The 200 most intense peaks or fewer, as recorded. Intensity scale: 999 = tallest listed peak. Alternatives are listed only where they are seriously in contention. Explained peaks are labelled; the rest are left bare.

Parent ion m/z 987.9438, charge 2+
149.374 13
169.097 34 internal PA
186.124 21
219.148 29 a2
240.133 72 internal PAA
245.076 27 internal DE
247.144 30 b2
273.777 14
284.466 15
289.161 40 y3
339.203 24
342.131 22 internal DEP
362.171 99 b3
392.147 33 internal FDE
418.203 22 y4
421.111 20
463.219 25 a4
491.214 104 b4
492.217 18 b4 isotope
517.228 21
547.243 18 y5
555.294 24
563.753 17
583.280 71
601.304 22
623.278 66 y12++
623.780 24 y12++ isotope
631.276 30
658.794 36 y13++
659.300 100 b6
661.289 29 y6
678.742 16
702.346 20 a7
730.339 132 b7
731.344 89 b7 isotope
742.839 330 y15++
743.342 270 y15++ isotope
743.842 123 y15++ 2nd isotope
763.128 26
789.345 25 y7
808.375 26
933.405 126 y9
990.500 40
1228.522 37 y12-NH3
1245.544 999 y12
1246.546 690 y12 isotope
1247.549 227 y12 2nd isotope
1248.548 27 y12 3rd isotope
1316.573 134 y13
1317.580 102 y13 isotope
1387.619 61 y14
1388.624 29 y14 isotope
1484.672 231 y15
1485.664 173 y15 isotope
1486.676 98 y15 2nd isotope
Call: VFDEPAAPSQGSQNEEGGR [99%]
Formula: C81H123N25O33; Calculated mass: 1973.8715 Da; Intensity explained: 92%; Backbone bonds with an ion: 12 of 18; From protein: DNA-directed RNA polymerase subunit beta' (rpoC2, P73334); Taxon: Synechocystis sp.; Precursor neutral mass: 1973.873 Da

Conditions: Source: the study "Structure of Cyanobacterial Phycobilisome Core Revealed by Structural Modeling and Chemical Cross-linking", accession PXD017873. Species sampled: Synechocystis sp. PCC 6803 substr. GT-S. Recorded for this sample: treatment: BS3 chemical cross-linking. Cleaved with trypsin. Source instrument: Q Exactive HF.